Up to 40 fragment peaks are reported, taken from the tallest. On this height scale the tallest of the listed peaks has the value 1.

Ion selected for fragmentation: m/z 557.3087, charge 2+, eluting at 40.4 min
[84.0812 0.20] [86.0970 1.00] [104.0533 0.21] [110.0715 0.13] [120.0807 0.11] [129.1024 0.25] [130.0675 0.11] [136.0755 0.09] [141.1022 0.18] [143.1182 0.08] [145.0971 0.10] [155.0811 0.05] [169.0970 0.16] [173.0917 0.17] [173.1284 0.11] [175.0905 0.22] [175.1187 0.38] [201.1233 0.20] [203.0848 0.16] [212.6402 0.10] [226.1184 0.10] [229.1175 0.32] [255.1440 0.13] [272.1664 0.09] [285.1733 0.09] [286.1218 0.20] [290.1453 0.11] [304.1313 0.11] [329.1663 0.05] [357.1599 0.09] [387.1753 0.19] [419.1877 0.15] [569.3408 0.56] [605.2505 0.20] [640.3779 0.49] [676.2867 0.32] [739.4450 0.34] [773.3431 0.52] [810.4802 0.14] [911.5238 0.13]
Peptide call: MATAVAPLSPR (prob. 0.99)
Mods: none
Chemical formula: C48H84N14O14S
Theoretical neutral mass: 1112.6012 Da
Matched intensity: 64%
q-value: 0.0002
Observed mass: 1112.603 Da
Annotation: {"175.12": "y1", "272.17": "y2", "569.34": "y5", "285.17": "y5²⁺", "640.38": "y6", "739.45": "y7", "810.48": "y8", "911.52": "y9", "203.08": "b2", "304.13": "b3", "255.14": "y2-NH3", "286.12": "b3-H2O", "357.16": "b4-H2O", "175.09": "a2", "141.10": "int(AP-CO)", "145.10": "int(AT-CO)", "155.08": "int(AT-H2O)", "169.10": "int(AP)", "173.09": "int(AT)", "173.13": "int(LS-CO)", "201.12": "int(LS)", "86.10": "L/I immonium", "104.05": "M immonium"}
Probable co-eluting peptide: IDLPAADEDR (2+), giving b2 229.12, y2 290.15, y3 419.19, y5 605.25, y6 676.29, y7 773.34

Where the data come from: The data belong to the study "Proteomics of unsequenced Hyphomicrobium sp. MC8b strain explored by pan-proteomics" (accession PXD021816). The sample analysed here came from Hyphomicrobium sp. MC8b. The sample: strain: MC8b; material: cells; medium: mineral minimal medium; time: exponential phase; genome: PRJEB40967. Digestion enzyme: trypsin. Acquisition instrument: Q Exactive HF.